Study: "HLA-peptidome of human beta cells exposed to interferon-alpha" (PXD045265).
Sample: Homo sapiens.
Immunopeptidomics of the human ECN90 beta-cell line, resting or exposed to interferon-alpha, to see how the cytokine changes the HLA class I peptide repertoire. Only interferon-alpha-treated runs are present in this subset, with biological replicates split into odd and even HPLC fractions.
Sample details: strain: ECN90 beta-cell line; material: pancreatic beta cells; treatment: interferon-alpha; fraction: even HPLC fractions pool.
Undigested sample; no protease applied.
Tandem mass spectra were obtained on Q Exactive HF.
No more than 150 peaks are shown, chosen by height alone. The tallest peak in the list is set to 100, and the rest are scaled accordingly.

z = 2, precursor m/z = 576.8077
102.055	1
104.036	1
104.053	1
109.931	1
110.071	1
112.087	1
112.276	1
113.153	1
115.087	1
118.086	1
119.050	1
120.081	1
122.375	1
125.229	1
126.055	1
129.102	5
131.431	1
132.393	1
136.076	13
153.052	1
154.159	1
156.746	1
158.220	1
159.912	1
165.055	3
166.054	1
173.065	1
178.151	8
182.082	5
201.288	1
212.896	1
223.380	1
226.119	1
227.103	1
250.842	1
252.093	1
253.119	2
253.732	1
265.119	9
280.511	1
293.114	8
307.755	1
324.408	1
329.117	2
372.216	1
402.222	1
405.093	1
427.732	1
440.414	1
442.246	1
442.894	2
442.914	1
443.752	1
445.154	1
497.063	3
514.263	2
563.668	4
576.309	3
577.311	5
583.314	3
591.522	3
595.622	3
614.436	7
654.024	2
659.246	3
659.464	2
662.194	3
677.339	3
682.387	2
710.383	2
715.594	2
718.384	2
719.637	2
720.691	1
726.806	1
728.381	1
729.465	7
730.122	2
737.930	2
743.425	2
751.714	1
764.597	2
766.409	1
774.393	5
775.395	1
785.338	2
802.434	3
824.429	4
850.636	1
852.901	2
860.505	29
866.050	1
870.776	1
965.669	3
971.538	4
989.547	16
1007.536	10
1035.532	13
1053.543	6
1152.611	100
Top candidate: YEMDKRLVV
Confidence: confident
Close rivals: none found
Modified residues: none
Theoretical neutral mass: 1151.6009 Da
Precursor mass error: -0.0 ppm
Intensity explained: 61%
Protein match: Ral GTPase-activating protein subunit alpha-1 (RALGAPA1, Q6GYQ0)
Protein's organism: Homo sapiens
Neutral mass: 1151.601 Da
Explained peaks: Imm-E (102.055); Imm-M (104.053); Imm-R-NH3 (112.087); y1 (118.086); Imm-Y (136.076); a2 (265.119); b2 (293.114); y5 (614.436); y6 (729.465); y7 (860.505); y8-H2O (971.538); y8 (989.547); a8 (1007.536); b8 (1035.532); precursor (1152.611)